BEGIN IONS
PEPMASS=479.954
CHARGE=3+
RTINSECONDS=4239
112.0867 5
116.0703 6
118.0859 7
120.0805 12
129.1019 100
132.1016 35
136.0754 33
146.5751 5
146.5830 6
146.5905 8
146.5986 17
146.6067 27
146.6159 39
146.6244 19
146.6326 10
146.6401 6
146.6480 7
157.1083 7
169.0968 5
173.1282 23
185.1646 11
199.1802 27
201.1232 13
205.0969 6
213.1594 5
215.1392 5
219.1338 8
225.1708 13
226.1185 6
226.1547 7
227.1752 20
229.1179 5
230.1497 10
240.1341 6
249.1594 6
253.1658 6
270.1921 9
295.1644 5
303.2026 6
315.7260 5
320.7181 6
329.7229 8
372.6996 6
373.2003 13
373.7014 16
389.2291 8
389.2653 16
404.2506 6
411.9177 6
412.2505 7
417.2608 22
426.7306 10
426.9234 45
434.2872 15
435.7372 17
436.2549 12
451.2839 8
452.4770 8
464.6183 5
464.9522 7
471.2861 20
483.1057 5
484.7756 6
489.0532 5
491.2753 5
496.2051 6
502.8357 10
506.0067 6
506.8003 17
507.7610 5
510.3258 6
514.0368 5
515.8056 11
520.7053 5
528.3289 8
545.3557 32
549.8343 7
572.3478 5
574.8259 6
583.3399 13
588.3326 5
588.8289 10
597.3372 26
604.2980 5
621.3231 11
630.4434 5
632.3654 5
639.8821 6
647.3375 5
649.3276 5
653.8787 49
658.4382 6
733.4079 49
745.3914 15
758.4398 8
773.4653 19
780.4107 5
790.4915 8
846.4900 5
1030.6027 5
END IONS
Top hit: RLFKIDKEYLL [99%]
Mods: none
Monoisotopic mass: 1436.8391 Da
Share of listed intensity explained: 31%
Cleavages seen: 9 of 10
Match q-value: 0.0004
Protein: Diamine acetyltransferase 1 (SAT1, P21673)
Measured neutral mass: 1436.840 Da
Marked peaks:
- 112.0867: imm R-NH3
- 120.0805: imm F
- 132.1016: y1
- 136.0754: imm Y
- 227.1752: y2-H2O
- 253.1658: b2-NH3
- 270.1921: b2
- 320.7181: b5-H2O 2+
- 329.7229: b5 2+
- 389.2653: a3
- 417.2608: b3
- 451.2839: b7 2+
- 506.8003: b8-H2O 2+
- 515.8056: b8 2+
- 528.3289: b4-NH3
- 545.3557: b4
- 588.3326: b9-H2O 2+
- 588.8289: b9-NH3 2+
- 597.3372: b9 2+
- 630.4434: a5
- 632.3654: y10-H2O 2+
- 653.8787: b10 2+
- 658.4382: b5
- 773.4653: b6
- 780.4107: y6
- 1030.6027: b8

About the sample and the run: Organism(s): Homo sapiens. Conditions of this sample: run type: fraction series; strain: SK-N-MC expressing HLA-A*02:01; material: cells; health: Ewing sarcoma; treatment: interferon gamma; dose: 100 IU/mL; time: 24 h; extract: HLA class I peptides (bb7.2 immunoprecipitation); fraction: 8. No enzymatic digestion preceded the measurement of these peptides. Instrument and fragmentation method: Orbitrap Fusion, HCD.